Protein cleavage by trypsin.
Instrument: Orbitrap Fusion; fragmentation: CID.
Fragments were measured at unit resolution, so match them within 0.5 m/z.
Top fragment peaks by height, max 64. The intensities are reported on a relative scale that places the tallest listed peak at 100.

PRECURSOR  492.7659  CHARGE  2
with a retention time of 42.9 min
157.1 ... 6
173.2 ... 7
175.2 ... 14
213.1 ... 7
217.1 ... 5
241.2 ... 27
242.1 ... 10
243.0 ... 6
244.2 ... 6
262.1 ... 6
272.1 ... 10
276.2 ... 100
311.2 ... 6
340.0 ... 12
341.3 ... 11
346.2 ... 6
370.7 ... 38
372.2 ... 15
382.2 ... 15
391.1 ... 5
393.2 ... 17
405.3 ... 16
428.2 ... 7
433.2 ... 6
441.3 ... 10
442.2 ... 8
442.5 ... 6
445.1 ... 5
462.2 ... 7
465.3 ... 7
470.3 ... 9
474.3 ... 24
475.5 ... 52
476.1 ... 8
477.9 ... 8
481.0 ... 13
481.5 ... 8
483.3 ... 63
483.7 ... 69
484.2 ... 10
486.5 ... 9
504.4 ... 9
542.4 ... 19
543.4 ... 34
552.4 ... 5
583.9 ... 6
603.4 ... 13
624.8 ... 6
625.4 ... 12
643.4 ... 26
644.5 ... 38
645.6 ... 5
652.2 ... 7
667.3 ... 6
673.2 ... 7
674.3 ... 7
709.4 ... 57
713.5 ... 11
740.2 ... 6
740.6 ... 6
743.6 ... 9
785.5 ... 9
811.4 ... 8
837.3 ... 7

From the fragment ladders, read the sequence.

The precursor is at m/z 492.7659, its charge is 2+, and its neutral mass is 983.517 Da.

y ions read from the C-terminal end; the starting point is water plus a proton (19.018):
y1 175.2: +156.2 = R
y2 276.2: +101.0 = T
y3 391.1: +114.9 = D
y4 504.4: +113.3 = L/I
y5 603.4: +99.0 = V
From: last y ion; to: whole peptide (MH+); difference: 381.1 = unidentified residues

b ladder (N-terminus first), start = proton (1.007):
b? 382.2: +381.2 = unidentified residues
b? 709.4: +327.2 = unidentified residues
Step from the last b ion to MH+ less water: 257.1 = a gap, perhaps A + W, or C(+57.02) + P, or E + K/Q, or R + T

Result: [381.2 Da]VLDTR, incomplete where a mass is shown. Each L may be isoleucine.

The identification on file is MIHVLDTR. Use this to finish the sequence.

381.2 Da is MIH, whose residues add up to 381.183.
Whole peptide: calculated 983.522 Da, measured 983.517.

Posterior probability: 98%
Fragment assignments:
m/z 157.1: y1-H2O+
m/z 175.2: y1+
m/z 241.2: b4++
m/z 276.2: y2+
m/z 370.7: y6++
m/z 382.2: b3+
m/z 391.1: y3+
m/z 483.7: precursor-H2O++
m/z 504.4: y4+
m/z 603.4: y5+
m/z 709.4: b6+